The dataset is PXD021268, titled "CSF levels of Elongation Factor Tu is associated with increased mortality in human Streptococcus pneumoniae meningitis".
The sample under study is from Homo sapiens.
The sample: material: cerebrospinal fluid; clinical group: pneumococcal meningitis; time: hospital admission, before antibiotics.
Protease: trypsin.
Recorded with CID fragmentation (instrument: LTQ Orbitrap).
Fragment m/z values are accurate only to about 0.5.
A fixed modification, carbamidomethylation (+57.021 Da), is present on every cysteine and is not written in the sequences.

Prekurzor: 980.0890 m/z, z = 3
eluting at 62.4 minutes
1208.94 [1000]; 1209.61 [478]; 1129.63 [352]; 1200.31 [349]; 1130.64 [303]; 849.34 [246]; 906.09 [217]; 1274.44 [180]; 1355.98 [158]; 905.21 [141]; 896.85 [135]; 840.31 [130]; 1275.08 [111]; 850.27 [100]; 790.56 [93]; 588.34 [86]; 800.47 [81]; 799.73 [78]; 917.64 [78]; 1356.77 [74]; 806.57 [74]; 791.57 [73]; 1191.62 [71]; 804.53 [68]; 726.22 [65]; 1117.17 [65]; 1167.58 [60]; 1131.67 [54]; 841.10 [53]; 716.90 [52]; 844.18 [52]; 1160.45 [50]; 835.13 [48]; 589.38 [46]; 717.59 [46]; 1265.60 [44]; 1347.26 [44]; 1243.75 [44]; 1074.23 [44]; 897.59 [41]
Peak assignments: y5 (588.34) | b12-H2O^2 (716.90) | y6 (717.59) | b13-H2O^2 (790.56) | y7 (804.53) | b14^2 (849.34) | y8 (917.64) | y10 (1129.63) | y10 13C (1130.64) | y20^2 (1160.45) | y21^2 (1208.94) | y22^2 (1274.44) | y23^2 (1355.98)
Interpretation: EVYMPSSIFQDDFVIPDISEPGTWK with a calcium ion in place of two protons (+37.947 Da); the site is not settled 0.40
Precursor neutral mass: 2937.245 Da